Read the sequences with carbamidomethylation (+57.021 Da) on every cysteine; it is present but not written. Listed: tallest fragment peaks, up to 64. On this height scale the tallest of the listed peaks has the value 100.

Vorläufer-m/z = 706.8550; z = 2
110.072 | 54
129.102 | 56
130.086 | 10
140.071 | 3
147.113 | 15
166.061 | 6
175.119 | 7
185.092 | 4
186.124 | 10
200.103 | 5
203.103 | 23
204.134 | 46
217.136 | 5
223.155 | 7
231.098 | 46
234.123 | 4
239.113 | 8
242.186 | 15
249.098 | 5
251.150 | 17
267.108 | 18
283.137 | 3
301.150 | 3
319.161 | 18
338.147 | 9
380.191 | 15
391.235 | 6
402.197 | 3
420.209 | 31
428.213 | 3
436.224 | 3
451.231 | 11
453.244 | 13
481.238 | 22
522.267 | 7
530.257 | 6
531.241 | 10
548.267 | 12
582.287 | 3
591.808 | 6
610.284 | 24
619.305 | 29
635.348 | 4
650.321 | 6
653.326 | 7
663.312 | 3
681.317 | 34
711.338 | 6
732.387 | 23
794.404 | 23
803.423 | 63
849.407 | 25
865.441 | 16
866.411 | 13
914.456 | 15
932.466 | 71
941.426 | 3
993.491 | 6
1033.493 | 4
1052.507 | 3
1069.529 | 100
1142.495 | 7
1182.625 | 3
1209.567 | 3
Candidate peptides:
- TEIHEALAQTDGK (99%)
Formula: C59H97N17O23 | Calculated monoisotopic mass: 1411.6943 Da | Precursor mass error: +0.8 ppm | Bonds covered: 11 of 12 | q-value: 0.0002 | Stretches of unproven order: T1-E2
Assignments:
110.072 | 54 <Imm-H>
129.102 | 56 <y1-H2O>
130.086 | 10 <y1-NH3>
140.071 | 3 <?>
147.113 | 15 <y1>
166.061 | 6 <?>
175.119 | 7 <?>
185.092 | 4 <?>
186.124 | 10 <y2-H2O>
200.103 | 5 <internal AQ>
203.103 | 23 <a2>
204.134 | 46 <y2>
217.136 | 5 <?>
223.155 | 7 <internal IH-CO>
231.098 | 46 <b2>
234.123 | 4 <?>
239.113 | 8 <internal HE-CO>
242.186 | 15 <?>
249.098 | 5 <internal HE-H2O>
251.150 | 17 <internal IH>
267.108 | 18 <internal HE>
283.137 | 3 <?>
301.150 | 3 <y3-H2O>
319.161 | 18 <y3>
338.147 | 9 <internal HEA>
380.191 | 15 <internal EIH>
391.235 | 6 <?>
402.197 | 3 <y4-H2O>
420.209 | 31 <y4>
428.213 | 3 <?>
436.224 | 3 <?>
451.231 | 11 <internal IHEA>
453.244 | 13 <a4>
481.238 | 22 <b4>
522.267 | 7 <?>
530.257 | 6 <y5-H2O>
531.241 | 10 <y5-NH3>
548.267 | 12 <y5>
582.287 | 3 <a5>
591.808 | 6 <y11++>
610.284 | 24 <b5>
619.305 | 29 <y6>
635.348 | 4 <?>
650.321 | 6 <?>
653.326 | 7 <a6>
663.312 | 3 <b6-H2O>
681.317 | 34 <b6>
711.338 | 6 <?>
732.387 | 23 <y7>
794.404 | 23 <b7>
803.423 | 63 <y8>
849.407 | 25 <?>
865.441 | 16 <b8>
866.411 | 13 <?>
914.456 | 15 <y9-H2O>
932.466 | 71 <y9>
941.426 | 3 <?>
993.491 | 6 <b9>
1033.493 | 4 <?>
1052.507 | 3 <y10-NH3>
1069.529 | 100 <y10>
1142.495 | 7 <?>
1182.625 | 3 <?>
1209.567 | 3 <b11>

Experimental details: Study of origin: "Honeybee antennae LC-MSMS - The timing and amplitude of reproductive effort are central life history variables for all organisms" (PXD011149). Origin (species): Apis mellifera. Peptides were produced with trypsin as the protease. Data acquired on Q Exactive.